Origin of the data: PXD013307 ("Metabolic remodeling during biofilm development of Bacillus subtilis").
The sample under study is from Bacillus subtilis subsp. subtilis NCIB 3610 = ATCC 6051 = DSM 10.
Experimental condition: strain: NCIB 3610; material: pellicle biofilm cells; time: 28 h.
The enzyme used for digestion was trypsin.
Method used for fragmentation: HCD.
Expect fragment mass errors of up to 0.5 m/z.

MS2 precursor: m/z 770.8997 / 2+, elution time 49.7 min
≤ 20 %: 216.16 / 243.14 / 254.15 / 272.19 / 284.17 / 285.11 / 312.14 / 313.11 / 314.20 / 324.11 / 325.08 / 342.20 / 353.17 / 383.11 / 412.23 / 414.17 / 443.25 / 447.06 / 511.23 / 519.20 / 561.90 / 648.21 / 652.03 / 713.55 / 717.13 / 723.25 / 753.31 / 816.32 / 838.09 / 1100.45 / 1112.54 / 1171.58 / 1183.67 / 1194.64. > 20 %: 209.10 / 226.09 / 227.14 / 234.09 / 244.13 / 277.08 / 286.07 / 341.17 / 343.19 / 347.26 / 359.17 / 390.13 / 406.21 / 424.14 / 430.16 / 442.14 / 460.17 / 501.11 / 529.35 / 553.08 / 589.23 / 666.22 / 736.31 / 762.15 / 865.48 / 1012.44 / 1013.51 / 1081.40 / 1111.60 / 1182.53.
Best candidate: DKDAVFEFEILSK, probability 99%
Modifications: none
Molecular formula: C71H109N15O23
Calculated mass: 1539.7821 Da
Precursor mass error: +1.8 ppm
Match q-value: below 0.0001
Protein: Ribosome-binding ATPase YchF (ychF, P37518)
Residues: 155-167
Neutral mass: 1539.785 Da
Order not shown by the fragments: S12-K13
Fragment matches:
- a2 or y2-H2O, 216.16
- b2-H2O, 226.09
- y2, 234.09
- b2, 244.13
- b3-H2O, 341.17
- y3, 347.26
- b3, 359.17
- b4-H2O, 412.23
- b4, 430.16
- y4, 460.17
- b5-H2O, 511.23
- b5, 529.35
- y5, 589.23
- y12^2+, 713.55
- y6, 736.31
- parent-H2O^2+, 762.15
- y7, 865.48
- y8, 1012.44
- y8 isotope, 1013.51
- b9, 1081.40
- y9, 1111.60
- y9 isotope, 1112.54
- y10, 1182.53
- y10 isotope, 1183.67
- b10, 1194.64